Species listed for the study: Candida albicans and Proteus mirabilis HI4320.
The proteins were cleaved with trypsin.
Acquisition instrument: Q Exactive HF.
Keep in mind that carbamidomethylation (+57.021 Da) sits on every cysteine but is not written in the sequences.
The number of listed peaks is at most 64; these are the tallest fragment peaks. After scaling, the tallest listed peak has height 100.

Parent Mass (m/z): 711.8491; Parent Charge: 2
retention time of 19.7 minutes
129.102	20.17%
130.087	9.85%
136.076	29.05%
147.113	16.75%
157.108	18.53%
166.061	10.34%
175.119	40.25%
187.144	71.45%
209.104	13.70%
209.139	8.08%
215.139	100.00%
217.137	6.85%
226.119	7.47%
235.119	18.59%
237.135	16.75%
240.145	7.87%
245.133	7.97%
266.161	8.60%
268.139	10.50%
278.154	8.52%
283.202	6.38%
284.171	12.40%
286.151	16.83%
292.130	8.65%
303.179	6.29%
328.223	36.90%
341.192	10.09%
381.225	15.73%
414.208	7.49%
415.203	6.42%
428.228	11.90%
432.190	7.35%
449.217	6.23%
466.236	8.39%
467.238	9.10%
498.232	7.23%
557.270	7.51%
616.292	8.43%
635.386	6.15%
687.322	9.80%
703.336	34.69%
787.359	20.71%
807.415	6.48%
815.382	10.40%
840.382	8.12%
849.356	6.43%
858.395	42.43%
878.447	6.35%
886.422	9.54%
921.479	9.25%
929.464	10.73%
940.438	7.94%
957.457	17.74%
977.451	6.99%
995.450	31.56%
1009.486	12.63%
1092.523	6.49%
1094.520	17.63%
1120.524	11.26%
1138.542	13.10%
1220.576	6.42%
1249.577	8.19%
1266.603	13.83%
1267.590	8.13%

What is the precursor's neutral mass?
Taking the proton mass 1.00728 off the m/z and then multiplying by 2 gives 1421.684 Da.

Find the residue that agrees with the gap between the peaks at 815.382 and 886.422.
The distance between the peaks is 71.040, which fits the residue mass of alanine (A), 71.037.

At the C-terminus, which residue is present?
Arginine, symbol R.

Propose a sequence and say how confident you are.
RQEMAAQAAYQR - secure

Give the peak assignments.
  136.076 imm Y
  157.108 y1-H2O
  175.119 y1
  268.139 b2-NH3
  286.151 y2-NH3
  303.179 y2
  414.208 b3
  449.217 y3-NH3
  466.236 y3
  616.292 b5
  687.322 b6
  703.336 p-NH3++
  807.415 y7
  815.382 b7
  878.447 y8
  886.422 b8
  929.464 a9
  940.438 b9-NH3
  957.457 b9
  1009.486 y9
  1092.523 a10
  1120.524 b10
  1138.542 y10
  1249.577 y11-NH3
  1266.603 y11
Another precursor seems to contribute: TLIVHATEESGHK, 2+, precursor 711.37. Ions: y1 147.113, b2 215.139, y2 284.171, b3 328.223, y3 341.192, y4 428.228, y5 557.270, b6 635.386, y7 787.359, y8 858.395, y9 995.450, y10 1094.520